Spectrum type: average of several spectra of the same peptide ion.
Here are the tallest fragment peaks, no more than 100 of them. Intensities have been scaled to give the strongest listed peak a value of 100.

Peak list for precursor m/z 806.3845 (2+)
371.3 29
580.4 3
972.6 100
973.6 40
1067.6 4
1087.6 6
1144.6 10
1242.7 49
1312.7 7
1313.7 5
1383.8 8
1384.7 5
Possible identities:
- MPAAPGDPAAAAAMVDR (confidence 90%)
Modified residues: none | Chemical formula: C67H110N20O22S2 | Calculated monoisotopic mass: 1610.7545 Da | Explained intensity: 79% | Bonds covered: 6 of 16 | From protein: Caffeic acid 3-O-methyltransferase (COMT, Q06509) | Residues whose order the peaks leave open: M1-P2, P8-R17
Interpreted peaks: b4 at 371.3 | y10 at 972.6 | y10 iso1 at 973.6 | y11 at 1087.6 | y12 at 1144.6 | y14 at 1312.7 | y14 iso1 at 1313.7 | y15 at 1383.8 | y15 iso1 at 1384.7

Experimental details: The origin of the sample is Zea mays. Fragmentation was done with HCD. MS2 resolution: low (0.5 m/z tolerance).